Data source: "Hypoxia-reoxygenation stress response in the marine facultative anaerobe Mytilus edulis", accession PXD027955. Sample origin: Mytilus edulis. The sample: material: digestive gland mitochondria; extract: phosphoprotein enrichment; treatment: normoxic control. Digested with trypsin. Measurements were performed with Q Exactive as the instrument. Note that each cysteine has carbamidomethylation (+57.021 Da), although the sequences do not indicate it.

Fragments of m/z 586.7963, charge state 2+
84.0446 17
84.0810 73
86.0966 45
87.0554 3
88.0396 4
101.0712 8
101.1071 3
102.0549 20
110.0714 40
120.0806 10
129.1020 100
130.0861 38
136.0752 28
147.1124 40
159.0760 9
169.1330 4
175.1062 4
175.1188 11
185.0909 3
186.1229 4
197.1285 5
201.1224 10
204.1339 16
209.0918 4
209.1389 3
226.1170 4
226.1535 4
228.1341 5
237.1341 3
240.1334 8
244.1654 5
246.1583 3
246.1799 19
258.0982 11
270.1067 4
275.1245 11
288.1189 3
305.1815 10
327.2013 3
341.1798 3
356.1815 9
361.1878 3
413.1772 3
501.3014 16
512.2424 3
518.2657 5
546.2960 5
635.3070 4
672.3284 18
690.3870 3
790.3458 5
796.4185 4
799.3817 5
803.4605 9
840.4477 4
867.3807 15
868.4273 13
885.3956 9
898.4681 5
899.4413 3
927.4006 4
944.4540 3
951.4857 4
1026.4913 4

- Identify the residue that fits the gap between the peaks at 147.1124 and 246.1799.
  The interval measures 99.0675 and matches valine (V), residue mass 99.0684.

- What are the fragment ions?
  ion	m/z
y1	147.1124
y2	246.1799
y7	898.4681
y8(2+)	518.2657
b2	275.1245
b5	635.3070
b7	927.4006
b8	1026.4913
y1-H2O	129.1020
y1-NH3	130.0861
b3-H2O	356.1815
internal-VFN	361.1878
imm E-H2O	84.0446
imm K-NH3	84.0810
imm N	87.0554
imm K	101.1071
imm E	102.0549
imm H	110.0714
imm F	120.0806
imm Y	136.0752

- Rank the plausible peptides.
    HHVFNYEVK, probability 0.95

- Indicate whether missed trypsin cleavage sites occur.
  No missed sites.